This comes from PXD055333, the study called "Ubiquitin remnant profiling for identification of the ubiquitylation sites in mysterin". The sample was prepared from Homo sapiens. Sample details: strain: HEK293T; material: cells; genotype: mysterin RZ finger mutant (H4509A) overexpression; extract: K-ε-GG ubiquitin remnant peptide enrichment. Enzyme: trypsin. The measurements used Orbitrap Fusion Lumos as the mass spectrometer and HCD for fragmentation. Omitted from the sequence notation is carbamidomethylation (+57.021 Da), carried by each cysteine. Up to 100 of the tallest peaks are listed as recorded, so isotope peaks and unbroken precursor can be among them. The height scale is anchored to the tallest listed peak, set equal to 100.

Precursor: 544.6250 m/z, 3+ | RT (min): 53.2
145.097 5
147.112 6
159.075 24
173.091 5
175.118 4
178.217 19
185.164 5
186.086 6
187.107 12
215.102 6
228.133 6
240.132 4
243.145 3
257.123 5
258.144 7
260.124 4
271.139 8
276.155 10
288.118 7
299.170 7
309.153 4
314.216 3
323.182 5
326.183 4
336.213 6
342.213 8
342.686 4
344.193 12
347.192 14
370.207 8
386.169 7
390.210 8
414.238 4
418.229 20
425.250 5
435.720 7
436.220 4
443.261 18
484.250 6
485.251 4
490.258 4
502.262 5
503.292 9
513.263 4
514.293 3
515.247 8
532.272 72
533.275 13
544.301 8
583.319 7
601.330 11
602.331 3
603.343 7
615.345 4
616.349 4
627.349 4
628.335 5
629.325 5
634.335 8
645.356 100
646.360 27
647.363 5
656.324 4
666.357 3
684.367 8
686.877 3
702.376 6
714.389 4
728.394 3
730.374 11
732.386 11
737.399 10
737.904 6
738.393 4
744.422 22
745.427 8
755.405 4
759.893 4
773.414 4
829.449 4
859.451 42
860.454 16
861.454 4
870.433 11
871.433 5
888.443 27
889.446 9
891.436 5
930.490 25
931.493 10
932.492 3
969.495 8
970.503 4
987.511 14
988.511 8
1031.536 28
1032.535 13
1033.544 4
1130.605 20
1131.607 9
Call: SATK[GG]VTADVINAAEK (high, 99%)
Modifications: a diglycine remnant of ubiquitin on K4
Monoisotopic mass: 1630.8526 Da
Mass error: +0.3 ppm
Share of listed intensity explained: 84%
Cleavages seen: 13 of 14
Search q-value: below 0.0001
Organism: Homo sapiens
Fragment ions: 147.112 [y1+], 276.155 [y2+], 347.192 [y3+], 418.229 [y4+], 532.272 [y5+], 645.356 [y6+], 323.182 [y6++], 744.422 [y7+], 859.451 [y8+], 930.490 [y9+], 1031.536 [y10+], 1130.605 [y11+], 686.877 [y12++], 737.399 [y13++], 159.075 [b2+], 260.124 [b3+], 502.262 [b4+], 601.330 [b5+], 702.376 [b6+], 773.414 [b7+], 888.443 [b8+], 987.511 [b9+], 258.144 [y2-H2O+], 515.247 [y5-NH3+], 627.349 [y6-H2O+], 628.335 [y6-NH3+], 728.394 [y13-H2O++], 484.250 [b4-H2O+], 583.319 [b5-H2O+], 684.367 [b6-H2O+], 342.686 [b6-H2O++], 755.405 [b7-H2O+], 870.433 [b8-H2O+], 435.720 [b8-H2O++], 969.495 [b9-H2O+], 634.335 [b12-H2O++], 145.097 [int AT-CO], 173.091 [int AT], 186.086 [int NA], 187.107 [int DV-CO], 215.102 [int DV], 228.133 [int IN], 257.123 [int NAA], 288.118 [int TAD], 299.170 [int INA], 314.216 [int K[GG]V-CO], 326.183 [int TK[GG]-H2O], 342.213 [int K[GG]V], 344.193 [int TK[GG]], 370.207 [int INAA], 386.169 [int NAAE], 425.250 [int TK[GG]V-H2O], 443.261 [int TK[GG]V], 436.220 [b8-H2O++ M+1], 485.251 [b4-H2O+ M+1], 533.275 [y5+ M+1], 602.331 [b5+ M+1], 646.360 [y6+ M+1], 647.363 [y6+ M+2], 737.904 [y13++ M+1], 745.427 [y7+ M+1], 860.454 [y8+ M+1], 861.454 [y8+ M+2], 871.433 [b8-H2O+ M+1], 889.446 [b8+ M+1], 931.493 [y9+ M+1], 932.492 [y9+ M+2], 970.503 [b9-H2O+ M+1], 988.511 [b9+ M+1], 1032.535 [y10+ M+1], 1033.544 [y10+ M+2], 1131.607 [y11+ M+1]